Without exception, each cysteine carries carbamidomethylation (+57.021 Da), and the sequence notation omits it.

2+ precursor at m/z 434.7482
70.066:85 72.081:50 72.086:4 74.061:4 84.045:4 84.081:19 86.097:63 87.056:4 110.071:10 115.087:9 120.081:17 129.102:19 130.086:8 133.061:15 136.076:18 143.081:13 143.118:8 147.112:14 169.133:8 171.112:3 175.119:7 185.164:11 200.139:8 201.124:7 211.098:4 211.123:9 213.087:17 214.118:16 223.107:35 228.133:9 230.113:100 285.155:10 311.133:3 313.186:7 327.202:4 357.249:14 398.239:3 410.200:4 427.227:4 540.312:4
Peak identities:
y1 133.061
y2 230.113
b2 143.081
b3 214.118
b4 313.186
b5 427.227
b6 540.312
y2-NH3 213.087
b5-NH3 410.200
a2 115.087
int. AV-CO 143.118
int. AV 171.112
int. NI-CO 200.139
int. NI 228.133
int. AVN 285.155
int. VNI 327.202
int. AVNI 398.239
imm P 70.066
imm V 72.081
imm L/I 86.097
imm N 87.056
Ranking:
1. AAAVNIVPN (confident)
Formula: C38H65N11O12 | Calculated mass: 867.4814 Da | Share of listed intensity explained: 67% | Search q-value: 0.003 | Measured neutral mass: 867.482 Da | Termini: one end was not made by the enzyme | Residues whose order the peaks leave open: none

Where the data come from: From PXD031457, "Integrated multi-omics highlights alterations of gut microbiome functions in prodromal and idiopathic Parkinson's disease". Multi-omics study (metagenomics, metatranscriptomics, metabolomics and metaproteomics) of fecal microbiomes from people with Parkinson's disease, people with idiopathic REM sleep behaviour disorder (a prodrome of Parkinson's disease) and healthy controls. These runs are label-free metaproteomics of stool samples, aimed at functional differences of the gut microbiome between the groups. The sample: organism: human gut metagenome; material: feces. Digestion was done with trypsin. MS used: Q Exactive HF.